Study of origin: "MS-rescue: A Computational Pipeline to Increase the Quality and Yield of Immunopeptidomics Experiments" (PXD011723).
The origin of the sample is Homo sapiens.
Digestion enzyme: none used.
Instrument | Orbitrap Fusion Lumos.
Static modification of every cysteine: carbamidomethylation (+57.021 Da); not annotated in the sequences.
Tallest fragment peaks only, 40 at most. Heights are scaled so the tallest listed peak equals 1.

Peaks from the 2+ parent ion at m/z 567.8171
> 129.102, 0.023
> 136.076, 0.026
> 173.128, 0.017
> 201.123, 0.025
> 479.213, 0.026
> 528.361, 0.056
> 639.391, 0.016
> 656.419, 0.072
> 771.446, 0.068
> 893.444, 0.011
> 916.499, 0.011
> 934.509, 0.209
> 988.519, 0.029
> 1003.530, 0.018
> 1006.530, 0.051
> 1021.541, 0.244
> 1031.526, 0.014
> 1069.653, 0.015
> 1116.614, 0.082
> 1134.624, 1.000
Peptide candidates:
#1 LSYDQPRKK: secure, 99%
Precursor error: +0.3 ppm | Cleavages seen: 6 of 8 | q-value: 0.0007 | Residues whose order the peaks leave open: P6-K8
Assigned peaks:
- 1134.624: precursor
- 1021.541: y8
- 934.509: y7
- 656.419: y5
- 771.446: y6
- 528.361: y4
- 988.519: b8
- 136.076: immonium Y
- 479.213: b4
- 201.123: b2
- 129.102: y1-H2O
- 1003.530: y8-H2O
- 173.128: a2
- 639.391: y5-NH3
- 916.499: y7-H2O